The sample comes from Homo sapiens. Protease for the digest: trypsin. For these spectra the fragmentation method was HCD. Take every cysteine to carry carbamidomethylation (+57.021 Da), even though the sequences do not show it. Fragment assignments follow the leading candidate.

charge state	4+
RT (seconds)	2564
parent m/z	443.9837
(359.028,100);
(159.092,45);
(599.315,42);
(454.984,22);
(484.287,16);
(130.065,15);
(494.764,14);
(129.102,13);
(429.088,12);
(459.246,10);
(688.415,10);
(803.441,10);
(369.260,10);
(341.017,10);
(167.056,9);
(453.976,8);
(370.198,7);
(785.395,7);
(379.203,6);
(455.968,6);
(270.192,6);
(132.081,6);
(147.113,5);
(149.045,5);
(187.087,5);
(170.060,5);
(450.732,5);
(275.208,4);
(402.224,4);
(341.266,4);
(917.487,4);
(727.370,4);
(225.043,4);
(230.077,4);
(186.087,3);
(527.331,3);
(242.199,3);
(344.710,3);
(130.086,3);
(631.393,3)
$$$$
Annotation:
| m/z | ion |
|---|---|
| 147.113 | y1 +K |
| 275.208 | y2 +K |
| 631.393 | y5 +WGL |
| 688.415 | y6 +G |
| 344.710 | y6^2 |
| 803.441 | y7 +D |
| 402.224 | y7^2 |
| 917.487 | y8 +N |
| 459.246 | y8^2 |
| 494.764 | y9^2 +A |
| 270.192 | b2 +RI |
| 369.260 | b3 +V |
| 484.287 | b4 +D |
| 599.315 | b5 +D |
| 785.395 | b6 +W |
| 129.102 | y1-H2O |
| 130.086 | y1-NH3 |
| 450.732 | y8-NH3^2 |
| 242.199 | a2 |
| 341.266 | a3 |
| 186.087 | internal AN |
| 230.077 | internal ND |
| 159.092 | imm W |
Likeliest peptide: RIVDDWANDGWGLKK (0.99)
Modifications: none; Chemical formula: C80H121N23O23; Calculated monoisotopic mass: 1771.9006 Da; Precursor error: +2.9 ppm; Cleavages seen: 11 of 14; Species: Homo sapiens; Order not fixed by the main ion series: R1-I2, W11-L13